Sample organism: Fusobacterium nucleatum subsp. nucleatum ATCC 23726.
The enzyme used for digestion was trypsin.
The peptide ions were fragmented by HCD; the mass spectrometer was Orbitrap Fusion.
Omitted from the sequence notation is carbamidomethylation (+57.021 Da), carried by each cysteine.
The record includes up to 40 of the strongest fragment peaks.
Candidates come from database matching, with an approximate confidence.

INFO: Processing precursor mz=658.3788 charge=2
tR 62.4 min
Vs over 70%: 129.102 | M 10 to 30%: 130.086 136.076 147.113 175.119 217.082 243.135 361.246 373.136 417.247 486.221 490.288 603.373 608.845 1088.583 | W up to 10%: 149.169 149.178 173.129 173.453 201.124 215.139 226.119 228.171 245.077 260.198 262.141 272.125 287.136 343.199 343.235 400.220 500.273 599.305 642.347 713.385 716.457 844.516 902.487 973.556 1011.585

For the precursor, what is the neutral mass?
1314.743 Da. Working: subtract the proton mass 1.00728 from the m/z, then multiply by 2.

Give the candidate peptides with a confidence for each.
VKN[Deamidated]EQIIETIK - very high

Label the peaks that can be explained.
129.102 [y1-H2O] | 130.086 [y1-NH3] | 147.113 [y1] | 228.171 [b2] | 260.198 [y2] | 343.199 [b3] | 343.235 [y3-H2O] | 361.246 [y3] | 373.136 [int N[Deamidated]EQ] | 486.221 [int N[Deamidated]EQI] | 490.288 [y4] | 603.373 [y5] | 608.845 [y10^2] | 713.385 [b6] | 716.457 [y6] | 844.516 [y7] | 973.556 [y8] | 1088.583 [y9]

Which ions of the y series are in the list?
y1, y2, y3, y4, y5, y6, y7, y8, y9 and y10.